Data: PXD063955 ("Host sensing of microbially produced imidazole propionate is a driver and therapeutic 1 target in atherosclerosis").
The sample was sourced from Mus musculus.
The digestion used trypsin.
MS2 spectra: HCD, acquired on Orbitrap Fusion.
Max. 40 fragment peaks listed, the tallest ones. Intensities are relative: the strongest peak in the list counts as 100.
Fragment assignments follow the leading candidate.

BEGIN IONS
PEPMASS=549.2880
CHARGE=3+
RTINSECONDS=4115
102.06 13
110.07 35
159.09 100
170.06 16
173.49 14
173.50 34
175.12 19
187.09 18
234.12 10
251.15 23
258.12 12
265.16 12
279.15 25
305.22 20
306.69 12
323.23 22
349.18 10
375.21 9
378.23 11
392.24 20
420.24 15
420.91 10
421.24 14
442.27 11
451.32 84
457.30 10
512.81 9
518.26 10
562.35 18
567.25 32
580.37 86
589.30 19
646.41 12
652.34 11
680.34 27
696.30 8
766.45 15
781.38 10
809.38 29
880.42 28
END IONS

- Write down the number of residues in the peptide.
  Its length is 12 residues.

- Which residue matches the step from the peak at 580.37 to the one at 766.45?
  A difference of 186.08 is observed; it matches tryptophan (W), residue mass 186.08.

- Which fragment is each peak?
  451.32 is y1 +K(tmtpro), 580.37 is y2 +E, 766.45 is y3 +W, 251.15 is b2 +LH, 567.25 is b6, 680.34 is b7 +L, 809.38 is b8 +E, 880.42 is b9 +A, 562.35 is y2-H2O, 375.21 is y3-NH3++, 652.34 is a7, 781.38 is a8, 258.12 is internal AW, 102.06 is imm. E, 110.07 is imm. H, 159.09 is imm. W, 305.22 is cleaved tag

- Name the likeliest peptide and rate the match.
  1) LHGSGDLEAWEK(tmtpro) | almost certain, 99%

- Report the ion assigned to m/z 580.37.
  It is y2 at m/z 580.37: the last 2 residues (EK), charge 1+.